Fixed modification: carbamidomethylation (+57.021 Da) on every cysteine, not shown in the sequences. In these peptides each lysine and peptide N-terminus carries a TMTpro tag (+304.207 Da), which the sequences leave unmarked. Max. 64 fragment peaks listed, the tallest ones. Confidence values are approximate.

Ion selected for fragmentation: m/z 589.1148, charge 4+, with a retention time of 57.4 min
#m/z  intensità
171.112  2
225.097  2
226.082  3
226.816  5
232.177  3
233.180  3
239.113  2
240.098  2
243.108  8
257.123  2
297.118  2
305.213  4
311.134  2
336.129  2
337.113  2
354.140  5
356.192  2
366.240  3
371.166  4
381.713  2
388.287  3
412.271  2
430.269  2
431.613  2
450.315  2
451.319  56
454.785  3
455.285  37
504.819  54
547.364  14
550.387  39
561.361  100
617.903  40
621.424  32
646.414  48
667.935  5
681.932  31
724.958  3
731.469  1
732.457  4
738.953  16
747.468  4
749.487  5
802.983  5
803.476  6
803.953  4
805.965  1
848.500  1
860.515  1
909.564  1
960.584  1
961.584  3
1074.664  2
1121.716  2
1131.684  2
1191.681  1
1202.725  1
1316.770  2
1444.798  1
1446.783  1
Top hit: KGDVIIGANQQAVK [99%]
Modified residues: only the fixed ones
Formula: C86[13C]21H184N22[15N]6O29
Calculated mass: 2352.4311 Da
Precursor mass error: -0.4 ppm
Backbone bonds with an ion: 11 of 13
Labelled peaks:
ion	m/z
IG internal	171.112
NQ internal	243.108
QQ internal	257.123
cleaved tag	305.213
IGAN internal	356.192
NQQ internal	371.166
y1	451.319
b3^2	455.285
b4^2	504.819
y2	550.387
b5^2	561.361
b6^2	617.903
y3	621.424
b7^2	646.414
b8^2	681.932
y4-H2O	731.469
y4-NH3	732.457
b9^2	738.953
y4	749.487
b10^2	802.983
y5-NH3	860.515
b3	909.564
b5	1121.716

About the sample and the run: Digestion: trypsin. The instrument in this experiment was Orbitrap Fusion Lumos.